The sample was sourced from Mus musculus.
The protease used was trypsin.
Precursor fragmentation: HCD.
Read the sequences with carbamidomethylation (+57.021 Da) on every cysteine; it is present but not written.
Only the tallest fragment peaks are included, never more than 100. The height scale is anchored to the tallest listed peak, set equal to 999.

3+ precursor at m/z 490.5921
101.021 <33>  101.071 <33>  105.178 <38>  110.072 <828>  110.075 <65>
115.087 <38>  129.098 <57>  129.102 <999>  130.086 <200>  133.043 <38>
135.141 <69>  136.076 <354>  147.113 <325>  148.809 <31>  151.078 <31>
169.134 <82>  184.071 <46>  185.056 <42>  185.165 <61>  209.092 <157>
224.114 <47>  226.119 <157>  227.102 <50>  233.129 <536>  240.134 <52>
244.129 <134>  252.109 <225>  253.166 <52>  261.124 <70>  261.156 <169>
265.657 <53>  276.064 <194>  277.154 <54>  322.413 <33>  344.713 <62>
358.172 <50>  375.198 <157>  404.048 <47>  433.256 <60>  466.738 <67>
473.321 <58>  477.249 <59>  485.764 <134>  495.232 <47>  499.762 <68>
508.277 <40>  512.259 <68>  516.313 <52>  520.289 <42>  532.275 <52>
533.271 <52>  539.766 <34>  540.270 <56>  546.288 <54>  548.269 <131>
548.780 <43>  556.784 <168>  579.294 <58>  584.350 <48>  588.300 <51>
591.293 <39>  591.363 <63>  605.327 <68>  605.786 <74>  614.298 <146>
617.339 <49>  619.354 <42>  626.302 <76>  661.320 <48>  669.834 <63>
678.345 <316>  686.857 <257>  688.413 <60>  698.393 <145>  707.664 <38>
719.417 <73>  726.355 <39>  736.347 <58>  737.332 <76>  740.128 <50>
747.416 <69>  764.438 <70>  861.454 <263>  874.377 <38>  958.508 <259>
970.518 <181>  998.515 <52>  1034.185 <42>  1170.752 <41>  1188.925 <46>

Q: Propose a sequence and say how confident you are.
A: PYLRSVQNHNNK
Confidence: 0.99

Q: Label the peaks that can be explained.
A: y1-H2O at 129.102; H immonium at 110.072; a2 at 233.129; Y immonium at 136.076; y1 at 147.113; y11-NH3 2+ at 678.345; b8 at 958.508; y11 2+ at 686.857; int. NH at 252.109; y1-NH3 at 130.086; y2 at 261.156; y3 at 375.198; b6-H2O at 698.393; y2-NH3 at 244.129; y6-NH3 at 737.332; y5 at 626.302; b2 at 261.124; y10 2+ at 605.327; y4 at 512.259; int. YLR at 433.256; y9-NH3 2+ at 540.270; int. YL at 277.154; b4 2+ at 265.657; y3-NH3 at 358.172; b5 at 617.339; int. NH-CO at 224.114; y4-NH3 at 495.232; y9 2+ at 548.780; int. YLRS at 520.289; Q immonium at 101.071